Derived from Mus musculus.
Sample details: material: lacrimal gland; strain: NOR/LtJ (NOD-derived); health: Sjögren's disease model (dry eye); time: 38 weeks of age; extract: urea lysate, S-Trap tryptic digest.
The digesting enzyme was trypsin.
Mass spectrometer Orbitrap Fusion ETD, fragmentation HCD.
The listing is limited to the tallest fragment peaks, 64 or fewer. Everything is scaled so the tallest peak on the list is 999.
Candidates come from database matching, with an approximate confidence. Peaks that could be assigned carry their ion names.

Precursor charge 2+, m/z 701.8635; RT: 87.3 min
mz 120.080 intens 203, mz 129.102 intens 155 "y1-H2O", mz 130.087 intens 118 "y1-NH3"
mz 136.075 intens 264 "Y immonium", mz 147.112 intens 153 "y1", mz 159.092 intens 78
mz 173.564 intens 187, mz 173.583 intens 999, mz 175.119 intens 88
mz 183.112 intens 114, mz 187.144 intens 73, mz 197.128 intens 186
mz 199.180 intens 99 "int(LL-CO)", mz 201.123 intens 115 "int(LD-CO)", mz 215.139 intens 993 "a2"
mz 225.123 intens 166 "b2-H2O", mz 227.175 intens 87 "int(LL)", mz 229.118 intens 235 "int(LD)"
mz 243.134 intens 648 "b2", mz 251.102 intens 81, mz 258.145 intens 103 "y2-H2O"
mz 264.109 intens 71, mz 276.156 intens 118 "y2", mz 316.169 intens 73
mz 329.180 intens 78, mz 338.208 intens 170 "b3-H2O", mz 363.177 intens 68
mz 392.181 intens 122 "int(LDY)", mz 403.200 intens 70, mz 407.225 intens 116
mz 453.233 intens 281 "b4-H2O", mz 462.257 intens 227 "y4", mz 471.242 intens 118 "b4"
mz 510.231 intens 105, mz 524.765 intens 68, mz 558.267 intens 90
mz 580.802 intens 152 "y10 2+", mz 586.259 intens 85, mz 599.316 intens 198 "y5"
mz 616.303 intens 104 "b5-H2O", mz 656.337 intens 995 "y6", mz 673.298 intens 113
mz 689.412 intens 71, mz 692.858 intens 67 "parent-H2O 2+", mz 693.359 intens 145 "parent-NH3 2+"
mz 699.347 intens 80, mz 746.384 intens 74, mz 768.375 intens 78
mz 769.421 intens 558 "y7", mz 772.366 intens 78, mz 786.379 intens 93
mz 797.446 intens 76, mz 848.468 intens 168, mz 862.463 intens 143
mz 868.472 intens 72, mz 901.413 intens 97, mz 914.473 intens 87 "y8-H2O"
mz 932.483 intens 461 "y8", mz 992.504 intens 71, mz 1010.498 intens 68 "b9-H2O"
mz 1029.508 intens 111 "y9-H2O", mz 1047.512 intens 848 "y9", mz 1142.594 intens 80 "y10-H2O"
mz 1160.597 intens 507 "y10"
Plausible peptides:
- ELLDYIGHSVEK [80%]
- EILDYIGHSVEK [20%]
Observed mass: 1401.712 Da